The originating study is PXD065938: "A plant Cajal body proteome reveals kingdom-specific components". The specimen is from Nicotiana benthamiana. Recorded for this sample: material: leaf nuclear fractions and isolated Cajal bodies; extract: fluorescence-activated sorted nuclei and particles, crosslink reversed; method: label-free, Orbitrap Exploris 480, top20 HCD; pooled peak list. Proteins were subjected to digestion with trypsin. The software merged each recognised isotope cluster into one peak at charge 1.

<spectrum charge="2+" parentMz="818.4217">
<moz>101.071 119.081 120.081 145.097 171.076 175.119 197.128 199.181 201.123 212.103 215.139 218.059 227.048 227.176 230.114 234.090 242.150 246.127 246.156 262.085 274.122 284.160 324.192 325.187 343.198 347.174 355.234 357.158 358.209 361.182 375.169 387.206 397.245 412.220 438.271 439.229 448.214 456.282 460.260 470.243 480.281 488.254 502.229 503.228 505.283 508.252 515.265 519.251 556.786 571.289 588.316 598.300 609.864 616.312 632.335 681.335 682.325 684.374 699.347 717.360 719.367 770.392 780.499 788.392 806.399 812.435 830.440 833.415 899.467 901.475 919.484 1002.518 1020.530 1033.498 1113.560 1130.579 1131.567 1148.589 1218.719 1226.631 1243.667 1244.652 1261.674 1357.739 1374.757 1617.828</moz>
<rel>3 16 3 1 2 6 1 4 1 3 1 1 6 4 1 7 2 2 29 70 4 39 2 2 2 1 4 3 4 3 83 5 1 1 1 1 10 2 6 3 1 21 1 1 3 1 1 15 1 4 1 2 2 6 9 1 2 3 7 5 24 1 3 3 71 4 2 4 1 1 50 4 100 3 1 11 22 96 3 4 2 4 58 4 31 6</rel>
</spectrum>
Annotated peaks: 175.119 -> y1+ +R; 246.156 -> y2+ +A; 361.182 -> y3+ +D; 448.214 -> y4+ +S; 519.251 -> y5+ +A; 632.335 -> y6+ +L; 719.367 -> y7+ +S; 806.399 -> y8+ +S; 919.484 -> y9+ +L; 1020.530 -> y10+ +T; 1148.589 -> y11+ +Q; 1261.674 -> y12+ +L; 1374.757 -> y13+ +L; 262.085 -> b2+ +TC(+57.02); 375.169 -> b3+ +L; 488.254 -> b4+ +L; 616.312 -> b5+ +Q; 717.360 -> b6+ +T; 830.440 -> b7+ +L; 502.229 -> y5-NH3+; 788.392 -> y8-H2O+; 901.475 -> y9-H2O+; 1002.518 -> y10-H2O+; 1130.579 -> y11-H2O+; 1131.567 -> y11-NH3+; 1243.667 -> y12-H2O+; 1244.652 -> y12-NH3+; 1357.739 -> y13-NH3+; 357.158 -> b3-H2O+; 470.243 -> b4-H2O+; 598.300 -> b5-H2O+; 699.347 -> b6-H2O+; 812.435 -> b7-H2O+; 899.467 -> b8-H2O+; 234.090 -> a2+; 347.174 -> a3+; 460.260 -> a4+; 588.316 -> a5+; 197.128 -> int(TL-H2O); 199.181 -> int(LL-CO); 201.123 -> int(LS); 212.103 -> int(QT-H2O); 215.139 -> int(TL); 227.176 -> int(LL); 230.114 -> int(QT); 242.150 -> int(LQ); 246.127 -> int(C(+57.02)L-CO); 274.122 -> int(C(+57.02)L); 325.187 -> int(LQT-H2O); 343.198 -> int(LQT); 355.234 -> int(LLQ); 387.206 -> int(C(+57.02)LL); 456.282 -> int(LLQT); 515.265 -> int(C(+57.02)LLQ); 101.071 -> Q immonium
ID: TC(+57.02)LLQTLSSLASDAR - 99%
PTMs: carbamidomethylation on C2 | Elemental formula: C67H118N20O25S | Explained intensity: 87% | Backbone bonds with an ion: 13 of 14 | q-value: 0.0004